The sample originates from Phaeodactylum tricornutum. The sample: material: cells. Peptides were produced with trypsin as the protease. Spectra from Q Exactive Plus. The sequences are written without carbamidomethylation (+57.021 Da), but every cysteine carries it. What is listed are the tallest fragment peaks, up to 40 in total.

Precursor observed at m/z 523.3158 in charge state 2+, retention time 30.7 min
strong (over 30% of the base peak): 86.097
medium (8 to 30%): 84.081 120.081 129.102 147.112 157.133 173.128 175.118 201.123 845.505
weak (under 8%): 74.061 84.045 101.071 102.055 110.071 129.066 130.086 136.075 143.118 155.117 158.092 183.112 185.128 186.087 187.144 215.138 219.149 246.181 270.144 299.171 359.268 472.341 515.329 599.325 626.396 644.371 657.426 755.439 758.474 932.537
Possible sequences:
1. LSSTGQLLVK [very high]
Modifications: none
Formula: C46H84N12O15
Calculated mass: 1044.6179 Da
Matched intensity: 70%
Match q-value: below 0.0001
Protein: Uncharacterized protein (PTTT1_LOCUS17672, A0A8J9S7D4)
Protein positions: 153-162
Neutral mass: 1044.617 Da
Residues the ladder does not order: G5-L7
Interpreted peaks: 147.112 y1, 246.181 y2, 359.268 y3, 657.426 y6, 758.474 y7, 845.505 y8, 932.537 y9, 201.123 b2, 129.102 y1-H2O, 130.086 y1-NH3, 183.112 b2-H2O, 270.144 b3-H2O, 173.128 a2, 158.092 int GQ-CO, 186.087 int GQ, 299.171 int GQL, 74.061 imm. T, 84.045 imm. Q-NH3, 84.081 imm. K-NH3, 86.097 imm. L/I, 101.071 imm. Q